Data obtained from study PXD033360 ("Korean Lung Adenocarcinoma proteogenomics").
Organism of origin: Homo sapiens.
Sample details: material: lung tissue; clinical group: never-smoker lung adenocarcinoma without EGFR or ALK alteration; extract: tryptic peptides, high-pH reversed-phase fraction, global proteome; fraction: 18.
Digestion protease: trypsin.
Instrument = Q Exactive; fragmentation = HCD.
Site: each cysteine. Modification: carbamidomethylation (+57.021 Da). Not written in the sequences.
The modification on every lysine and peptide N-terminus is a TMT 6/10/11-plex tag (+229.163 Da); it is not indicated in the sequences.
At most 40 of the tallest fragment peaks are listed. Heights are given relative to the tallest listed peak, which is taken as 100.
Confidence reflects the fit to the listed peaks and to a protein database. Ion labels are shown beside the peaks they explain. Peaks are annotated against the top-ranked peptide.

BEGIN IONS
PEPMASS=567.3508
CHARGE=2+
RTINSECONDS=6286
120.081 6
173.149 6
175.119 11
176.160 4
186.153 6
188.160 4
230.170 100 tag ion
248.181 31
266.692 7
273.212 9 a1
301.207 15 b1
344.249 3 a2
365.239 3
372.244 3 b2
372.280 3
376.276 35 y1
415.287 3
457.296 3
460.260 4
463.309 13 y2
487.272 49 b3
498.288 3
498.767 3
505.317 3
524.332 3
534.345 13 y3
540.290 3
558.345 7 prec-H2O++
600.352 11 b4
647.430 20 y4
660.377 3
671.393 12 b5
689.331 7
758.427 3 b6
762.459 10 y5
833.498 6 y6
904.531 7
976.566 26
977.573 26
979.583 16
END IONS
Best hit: AADIASK, high
Mods: only the fixed ones | Theoretical neutral mass: 1132.6858 Da | Precursor mass error: +1.1 ppm | Share of listed intensity explained: 62% | Bond coverage: 6 of 6 | Protein match: Probable bifunctional dTTP/UTP pyrophosphatase/methyltransferase protein (ASMTL, O95671)